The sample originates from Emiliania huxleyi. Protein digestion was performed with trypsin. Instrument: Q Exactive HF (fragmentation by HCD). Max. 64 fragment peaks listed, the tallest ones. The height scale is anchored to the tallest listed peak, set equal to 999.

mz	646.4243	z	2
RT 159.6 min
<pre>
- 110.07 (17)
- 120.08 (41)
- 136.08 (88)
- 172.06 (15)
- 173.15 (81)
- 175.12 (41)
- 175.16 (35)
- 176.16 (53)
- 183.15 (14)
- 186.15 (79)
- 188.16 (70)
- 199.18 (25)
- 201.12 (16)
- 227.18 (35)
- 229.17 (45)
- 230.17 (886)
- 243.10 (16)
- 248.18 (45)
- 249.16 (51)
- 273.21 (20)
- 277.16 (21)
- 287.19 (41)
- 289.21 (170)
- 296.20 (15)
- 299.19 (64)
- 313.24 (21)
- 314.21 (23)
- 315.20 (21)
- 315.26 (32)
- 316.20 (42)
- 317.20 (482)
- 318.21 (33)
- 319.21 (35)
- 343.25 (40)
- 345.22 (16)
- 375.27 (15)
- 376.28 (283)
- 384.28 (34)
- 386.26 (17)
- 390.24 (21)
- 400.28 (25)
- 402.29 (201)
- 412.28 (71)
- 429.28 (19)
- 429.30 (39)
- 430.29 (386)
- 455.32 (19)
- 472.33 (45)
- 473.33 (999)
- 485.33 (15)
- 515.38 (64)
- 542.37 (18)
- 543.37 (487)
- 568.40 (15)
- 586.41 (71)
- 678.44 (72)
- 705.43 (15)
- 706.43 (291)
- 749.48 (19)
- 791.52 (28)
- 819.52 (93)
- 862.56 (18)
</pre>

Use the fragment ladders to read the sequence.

Converting the precursor at m/z 646.4243 (2+) to neutral mass gives 1290.834 Da.

y series, read from the C-terminus, beginning at water plus a proton (19.018):
y1 376.28: +357.26 = K(+229.16)
y2 473.33: +97.05 = P
y3 586.41: +113.08 = L/I
y4 749.48: +163.07 = Y
y5 862.56: +113.08 = L/I
From the end of the y ladder to the whole peptide (MH+): 429.28 = a gap that may be L/I + S, or T + V, after taking off the terminal +229.16 (this step gives no order)

b series, N-terminal residue first, counted from a proton (1.007):
b1 317.20: +316.19 = S with the terminal +229.16
b2 430.29: +113.09 = L/I
b3 543.37: +113.08 = L/I
b4 706.43: +163.06 = Y
b5 819.52: +113.09 = L/I
Subtract the last b ion from the whole peptide (MH+, less water): 454.31 = a gap that may be K(+229.16) + P (this step gives no order)

This spectrum was matched to (tmt)-SILYIPK(tmt), which has a computed mass of 1290.832 Da. The steps do not tell L from I, so the letters chosen there are not shown by the ladders.

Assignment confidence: firm
Interpreted peaks:
376.28  y1
473.33  y2
586.41  y3
749.48  y4
862.56  y5
317.20  b1
430.29  b2
543.37  b3
706.43  b4
819.52  b5
455.32  y2-H2O
568.40  y3-H2O
412.28  b2-H2O
289.21  a1
402.29  a2
515.38  a3
678.44  a4
791.52  a5
199.18  internal IL-CO
227.18  internal IL
249.16  internal LY-CO
277.16  internal LY
390.24  internal ILY
136.08  immonium Y
230.17  tag ion